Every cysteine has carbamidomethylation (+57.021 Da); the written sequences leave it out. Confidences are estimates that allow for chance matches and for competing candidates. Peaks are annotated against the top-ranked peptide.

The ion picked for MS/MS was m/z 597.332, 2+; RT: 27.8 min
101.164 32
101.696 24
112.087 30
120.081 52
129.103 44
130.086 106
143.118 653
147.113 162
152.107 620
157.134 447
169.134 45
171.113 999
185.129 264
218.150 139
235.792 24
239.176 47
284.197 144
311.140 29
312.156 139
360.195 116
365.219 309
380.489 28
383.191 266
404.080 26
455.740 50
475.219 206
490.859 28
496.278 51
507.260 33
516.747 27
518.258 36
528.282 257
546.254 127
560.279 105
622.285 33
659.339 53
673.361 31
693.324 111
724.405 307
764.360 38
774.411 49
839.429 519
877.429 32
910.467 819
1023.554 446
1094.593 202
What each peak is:
- y1 +K, 147.113
- y2 +A, 218.150
- y3 +F, 365.219
- y4 +Y, 528.282
- y5 +K[+68.0262], 724.405
- y6 +D, 839.429
- y7 +A, 910.467
- y7^2+, 455.740
- y8 +L, 1023.554
- y9 +A, 1094.593
- b2 +VA, 171.113
- b3 +L, 284.197
- y1-H2O, 129.103
- y1-NH3, 130.086
- a2, 143.118
- int. AL-CO, 157.134
- int. AL, 185.129
- int. YF, 311.140
- int. DK[+68.0262], 312.156
- int. K[+68.0262]Y, 360.195
- int. ADK[+68.0262], 383.191
- int. DK[+68.0262]Y, 475.219
- int. LADK[+68.0262], 496.278
- int. K[+68.0262]YF, 507.260
- int. ADK[+68.0262]Y, 546.254
- int. DK[+68.0262]YF, 622.285
- imm(F), 120.081
Potential peptides:
1. VALADK[+68.0262]YFAK - confident
Modifications: crotonylation on K6
Elemental formula: C58H88N12O15
Theoretical neutral mass: 1192.6492 Da
Share of listed intensity explained: 83%
Bonds covered: 9 of 9
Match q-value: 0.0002
Protein: Small ribosomal subunit protein uS14 (rpsN, P0AG61)
Organism: Escherichia coli
Observed mass: 1192.649 Da
Order taken from the database: none

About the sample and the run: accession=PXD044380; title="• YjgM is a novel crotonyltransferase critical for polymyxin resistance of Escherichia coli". The sample originates from Escherichia coli. Sample details: material: whole-cell protein; genotype: wild type; extract: crotonyl-lysine peptide enrichment. Protease: trypsin. MS2 spectra: HCD, acquired on Q Exactive.